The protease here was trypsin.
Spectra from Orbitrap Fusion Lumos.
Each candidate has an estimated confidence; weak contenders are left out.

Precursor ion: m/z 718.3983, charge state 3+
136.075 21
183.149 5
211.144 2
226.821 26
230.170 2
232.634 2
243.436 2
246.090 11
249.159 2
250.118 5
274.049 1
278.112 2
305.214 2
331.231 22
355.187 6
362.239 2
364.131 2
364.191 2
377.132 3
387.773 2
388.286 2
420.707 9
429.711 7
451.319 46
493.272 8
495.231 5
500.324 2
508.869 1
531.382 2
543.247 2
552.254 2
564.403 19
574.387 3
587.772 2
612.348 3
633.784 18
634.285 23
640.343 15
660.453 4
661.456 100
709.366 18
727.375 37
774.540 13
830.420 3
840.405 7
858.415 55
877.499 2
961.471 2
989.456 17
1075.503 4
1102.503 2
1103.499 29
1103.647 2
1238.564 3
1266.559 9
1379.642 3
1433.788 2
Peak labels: 661.456 (y3), 858.415 (b5), 451.319 (y1), 727.375 (b4), 1103.499 (b7), 331.231 (y3++), 136.075 (Y immonium), 564.403 (y2), 709.366 (b4-H2O), 989.456 (b6), 640.343 (b3), 774.540 (y4), 246.090 (int. MN), 1266.559 (b8), 493.272 (b2), 840.405 (b5-H2O), 183.149 (int. LP-CO), 250.118 (int. NY-CO), 1075.503 (a7), 1238.564 (a8), 377.132 (int. MMN), 830.420 (a5), 1379.642 (b9), 612.348 (a3), 305.214 (intact tag), 387.773 (y4++), 278.112 (int. NY), 362.239 (b1), 211.144 (int. LP)
First choice: (tmtpro)-GMFSMMNYLLPLK(tmtpro)
Conf.: 99%
Mods: a TMTpro tag on the N-terminus and a TMTpro tag on K13
Explained intensity: 77%
Bond coverage: 12 of 12
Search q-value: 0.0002
Measured neutral mass: 2152.173 Da
Order not fixed by the main ion series: none